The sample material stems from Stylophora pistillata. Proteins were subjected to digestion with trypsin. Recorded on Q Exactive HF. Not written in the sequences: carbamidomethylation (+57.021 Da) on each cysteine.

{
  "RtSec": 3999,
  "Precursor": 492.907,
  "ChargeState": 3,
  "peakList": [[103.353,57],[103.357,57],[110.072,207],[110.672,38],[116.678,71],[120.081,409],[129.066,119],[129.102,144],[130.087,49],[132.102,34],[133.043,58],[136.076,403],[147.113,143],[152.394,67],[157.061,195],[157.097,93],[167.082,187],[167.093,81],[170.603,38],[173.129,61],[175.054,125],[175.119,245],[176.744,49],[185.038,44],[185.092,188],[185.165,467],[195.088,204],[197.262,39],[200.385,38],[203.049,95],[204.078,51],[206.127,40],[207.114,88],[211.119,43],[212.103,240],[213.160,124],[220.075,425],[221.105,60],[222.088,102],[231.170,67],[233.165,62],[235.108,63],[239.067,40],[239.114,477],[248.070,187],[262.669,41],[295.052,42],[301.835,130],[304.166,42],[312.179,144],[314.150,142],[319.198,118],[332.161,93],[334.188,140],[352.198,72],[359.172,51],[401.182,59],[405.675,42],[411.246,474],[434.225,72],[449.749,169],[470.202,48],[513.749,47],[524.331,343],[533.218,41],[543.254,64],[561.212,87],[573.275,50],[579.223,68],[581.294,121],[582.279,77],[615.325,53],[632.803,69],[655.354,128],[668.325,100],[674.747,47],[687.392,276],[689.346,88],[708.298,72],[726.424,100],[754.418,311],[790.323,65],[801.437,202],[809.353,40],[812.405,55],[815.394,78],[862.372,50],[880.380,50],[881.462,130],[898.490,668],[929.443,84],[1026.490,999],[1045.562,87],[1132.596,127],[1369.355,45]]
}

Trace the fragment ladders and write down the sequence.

Precursor: m/z 492.907; charge: 3+; neutral mass: 1475.699 Da.

y-ion ladder, read starting at the C-terminus, from H2O plus a proton (19.018):
y1 175.119: +156.101 = R
y2 312.179: +137.060 = H
y3 411.246: +99.067 = V
y4 524.331: +113.085 = L/I
y5 687.392: +163.061 = Y
y6 801.437: +114.045 = N
y7 898.490: +97.053 = P
y8 1045.562: +147.072 = F
y9 1132.596: +87.034 = S
Subtract the last y ion from the whole peptide (MH+): 344.11 = a gap, left open

b ladder, starting at 1.007 for a proton, read from the N-terminus:
b2 248.070: +247.063 = a gap that fits C(+57.02) + S (order open)
b? 579.223: +331.153 = a gap, left open
b? 790.323: +211.100 = a gap that fits N + P (order open)

Joining the ladders at b 248.070 and y 1132.596: 97.05 = P

What the steps support is [gap 247.063]PSFPNYLVHR; they leave the rest open. L = Leu or Ile.

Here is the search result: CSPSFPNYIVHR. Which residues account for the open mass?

- C(+57.02)S: calculated 247.063, observed 247.063
Whole peptide: calculated 1475.698 Da, measured 1475.699.

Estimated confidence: 99%
Peak identities:
- Imm-H, 110.072
- Imm-F, 120.081
- a1, 133.043
- Imm-Y, 136.076
- y1, 175.119
- y3++, 206.127
- a2, 220.075
- b2, 248.070
- y4++, 262.669
- y2, 312.179
- internal PSF-H2O, 314.150
- internal PSF, 332.161
- internal FPN, 359.172
- y3, 411.246
- y7++, 449.749
- y4, 524.331
- internal PSFPN, 543.254
- b5-H2O, 561.212
- b5, 579.223
- y10++, 615.325
- y5, 687.392
- b7, 790.323
- y6, 801.437
- y7-NH3, 881.462
- y7, 898.490
- y8, 1045.562
- y9, 1132.596